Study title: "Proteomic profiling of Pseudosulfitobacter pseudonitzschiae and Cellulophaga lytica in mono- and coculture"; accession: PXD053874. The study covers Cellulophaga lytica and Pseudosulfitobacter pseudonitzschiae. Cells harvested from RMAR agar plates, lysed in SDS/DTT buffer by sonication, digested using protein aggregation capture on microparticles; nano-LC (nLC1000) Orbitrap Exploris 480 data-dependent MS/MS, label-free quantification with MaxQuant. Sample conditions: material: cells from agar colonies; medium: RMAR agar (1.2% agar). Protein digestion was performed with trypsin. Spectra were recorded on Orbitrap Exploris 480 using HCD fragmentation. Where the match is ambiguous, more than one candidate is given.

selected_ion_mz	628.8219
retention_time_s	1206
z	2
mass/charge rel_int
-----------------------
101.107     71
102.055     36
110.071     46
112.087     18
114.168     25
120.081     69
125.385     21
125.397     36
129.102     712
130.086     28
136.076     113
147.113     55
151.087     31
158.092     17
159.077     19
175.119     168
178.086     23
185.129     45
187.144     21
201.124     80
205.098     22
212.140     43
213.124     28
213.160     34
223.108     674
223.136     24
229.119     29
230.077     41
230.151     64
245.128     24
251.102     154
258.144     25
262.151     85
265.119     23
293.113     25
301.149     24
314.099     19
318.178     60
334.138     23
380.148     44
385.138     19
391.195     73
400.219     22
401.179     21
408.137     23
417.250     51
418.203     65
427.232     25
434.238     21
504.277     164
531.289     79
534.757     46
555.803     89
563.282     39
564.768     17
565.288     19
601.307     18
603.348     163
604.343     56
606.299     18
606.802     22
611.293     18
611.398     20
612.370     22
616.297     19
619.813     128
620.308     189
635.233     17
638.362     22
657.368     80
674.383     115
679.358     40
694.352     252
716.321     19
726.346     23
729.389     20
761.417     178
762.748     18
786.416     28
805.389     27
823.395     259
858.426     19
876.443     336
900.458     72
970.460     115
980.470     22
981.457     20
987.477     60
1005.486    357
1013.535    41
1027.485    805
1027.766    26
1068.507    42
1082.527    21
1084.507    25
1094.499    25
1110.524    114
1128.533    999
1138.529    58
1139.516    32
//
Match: KTGFEYINER
Certainty: 99%
Molecular formula: C56H85N15O18
Calculated mass: 1255.6197 Da
Cleavages seen: 8 of 9
Species: Cellulophaga lytica
Neutral mass: 1255.629 Da
Stretches of unproven order: N8-E9
Matched peaks:
ion	m/z
y(9)	1128.533
y(8)	1027.485
y(6)	823.395
y(5)	694.352
p-NH3++	620.308
y(1)	175.119
p-H2O++	619.813
y(7)	970.460
y(9)-H2O	1110.524
Y immonium	136.076
y(4)	531.289
a(1)	101.107
F immonium	120.081
y(3)	418.203
b(2)	230.151
b(2)-H2O	212.140
b(5)	563.282
E immonium	102.055
b(2)-NH3	213.124
y(6)-H2O	805.389
internal EY	293.113
b(6)	726.346
internal EY-CO	265.119
internal GFE	334.138
internal GF	205.098
y(3)-NH3	401.179
b(4)	434.238
internal TG	159.077
R-NH3 immonium	112.087
y(1)-NH3	158.092
y(9)++	564.768
Further peaks fit a co-eluting peptide: SYEDSAVLESR, 2+, precursor 628.29. Ions: b(2) 251.102, y(2) 262.151, b(3) 380.148, y(3) 391.195, y(4) 504.277, y(5) 603.348, y(6) 674.383, y(7) 761.417, y(8) 876.443, y(9) 1005.486